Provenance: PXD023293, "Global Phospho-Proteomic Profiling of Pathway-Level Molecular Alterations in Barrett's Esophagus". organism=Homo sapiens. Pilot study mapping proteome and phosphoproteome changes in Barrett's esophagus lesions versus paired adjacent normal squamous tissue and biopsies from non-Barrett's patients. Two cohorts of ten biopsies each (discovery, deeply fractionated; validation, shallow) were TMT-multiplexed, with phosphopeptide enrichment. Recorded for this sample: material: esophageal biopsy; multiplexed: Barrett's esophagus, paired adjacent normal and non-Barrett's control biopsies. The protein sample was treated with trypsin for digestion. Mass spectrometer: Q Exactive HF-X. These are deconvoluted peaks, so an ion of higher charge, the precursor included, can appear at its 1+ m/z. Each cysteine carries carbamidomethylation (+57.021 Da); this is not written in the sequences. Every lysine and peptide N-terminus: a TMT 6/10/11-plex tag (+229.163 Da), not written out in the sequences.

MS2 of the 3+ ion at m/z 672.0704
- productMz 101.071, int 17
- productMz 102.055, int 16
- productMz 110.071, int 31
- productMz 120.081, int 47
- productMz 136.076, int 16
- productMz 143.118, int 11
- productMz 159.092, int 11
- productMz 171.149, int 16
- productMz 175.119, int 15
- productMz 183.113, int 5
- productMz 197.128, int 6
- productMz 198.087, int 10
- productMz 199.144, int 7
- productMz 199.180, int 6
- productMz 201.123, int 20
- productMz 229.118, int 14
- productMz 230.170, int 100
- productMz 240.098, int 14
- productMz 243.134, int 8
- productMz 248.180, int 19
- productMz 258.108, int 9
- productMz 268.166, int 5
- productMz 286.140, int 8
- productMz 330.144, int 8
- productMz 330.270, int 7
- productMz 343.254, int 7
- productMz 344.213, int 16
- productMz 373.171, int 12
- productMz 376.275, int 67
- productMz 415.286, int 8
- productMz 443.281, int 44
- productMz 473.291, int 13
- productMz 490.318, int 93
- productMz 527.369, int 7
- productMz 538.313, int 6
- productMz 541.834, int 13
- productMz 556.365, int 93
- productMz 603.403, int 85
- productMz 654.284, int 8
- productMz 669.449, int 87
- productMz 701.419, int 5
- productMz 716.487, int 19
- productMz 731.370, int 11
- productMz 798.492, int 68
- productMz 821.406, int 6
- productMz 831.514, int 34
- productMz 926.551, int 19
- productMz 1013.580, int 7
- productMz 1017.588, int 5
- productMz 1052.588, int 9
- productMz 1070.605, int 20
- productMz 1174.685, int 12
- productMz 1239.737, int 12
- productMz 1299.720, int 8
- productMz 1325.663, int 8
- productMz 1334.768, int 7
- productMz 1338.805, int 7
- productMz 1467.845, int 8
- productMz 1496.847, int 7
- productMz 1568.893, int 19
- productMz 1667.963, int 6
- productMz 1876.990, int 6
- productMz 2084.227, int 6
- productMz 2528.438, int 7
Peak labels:
376.275	y1
490.318	y2
603.403	y3
716.487	y4
831.514	y5
344.213	b1
443.281	b2
556.365	b3
669.449	b4
798.492	b5
926.551	b6
1013.580	b7
1070.605	b8
473.291	y2-NH3
1052.588	b8-H2O
415.286	a2
201.123	ID-CO internal
229.118	ID internal
240.098	EQ-H2O internal
243.134	LE internal
258.108	EQ internal
286.140	GID internal
373.171	SGID internal
101.071	Q immonium
102.055	E immonium
230.170	whole tag
Leading candidate: NVLLEQSGIDILNK (0.99)
PTMs: only the fixed ones
Monoisotopic mass: 2013.1876 Da
Share of listed intensity explained: 69%
Residues the ladder does not order: none